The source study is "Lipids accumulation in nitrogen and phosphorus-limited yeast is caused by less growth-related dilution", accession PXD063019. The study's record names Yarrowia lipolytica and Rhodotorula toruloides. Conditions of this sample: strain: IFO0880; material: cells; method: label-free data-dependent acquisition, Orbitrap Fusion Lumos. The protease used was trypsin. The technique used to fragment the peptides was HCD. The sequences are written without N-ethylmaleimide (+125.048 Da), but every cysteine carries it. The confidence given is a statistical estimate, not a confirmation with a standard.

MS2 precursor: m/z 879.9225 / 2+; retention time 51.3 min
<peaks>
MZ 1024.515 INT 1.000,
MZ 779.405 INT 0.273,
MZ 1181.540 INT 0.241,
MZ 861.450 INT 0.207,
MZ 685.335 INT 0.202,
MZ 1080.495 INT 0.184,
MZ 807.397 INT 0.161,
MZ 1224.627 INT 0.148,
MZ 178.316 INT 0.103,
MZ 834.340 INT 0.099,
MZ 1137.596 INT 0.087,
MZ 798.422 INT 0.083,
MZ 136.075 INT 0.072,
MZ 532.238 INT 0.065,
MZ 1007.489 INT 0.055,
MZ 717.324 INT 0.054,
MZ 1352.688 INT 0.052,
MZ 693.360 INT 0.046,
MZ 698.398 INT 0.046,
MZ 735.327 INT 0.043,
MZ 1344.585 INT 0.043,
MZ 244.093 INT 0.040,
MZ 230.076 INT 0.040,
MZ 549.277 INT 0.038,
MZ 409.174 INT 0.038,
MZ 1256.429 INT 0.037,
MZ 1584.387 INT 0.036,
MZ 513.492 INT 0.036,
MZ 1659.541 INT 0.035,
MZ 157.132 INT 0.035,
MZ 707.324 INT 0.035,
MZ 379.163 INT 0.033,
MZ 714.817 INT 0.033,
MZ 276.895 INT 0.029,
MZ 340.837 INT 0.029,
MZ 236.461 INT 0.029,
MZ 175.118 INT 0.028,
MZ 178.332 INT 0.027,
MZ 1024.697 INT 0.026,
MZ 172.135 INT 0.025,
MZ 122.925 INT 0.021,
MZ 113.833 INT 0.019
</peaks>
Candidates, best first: {"GEGYQSLPELPNNNAR": 0.99}
Modifications: none; Calculated monoisotopic mass: 1757.8333 Da; Precursor mass error: -1.6 ppm; Share of listed intensity explained: 48%; Bonds covered: 8 of 15; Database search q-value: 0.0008; Residues whose order the peaks leave open: G1-G3, P8-E9, P11-A15
Peak labels: imm Y at 136.075, y1 at 175.118, b3 at 244.093, internal YQS at 379.163, y6 at 685.335, b7-H2O at 717.324, b7 at 735.327, y7 at 798.422, y9-NH3 at 1007.489, y9 at 1024.515, y10 at 1137.596, y11 at 1224.627, y12 at 1352.688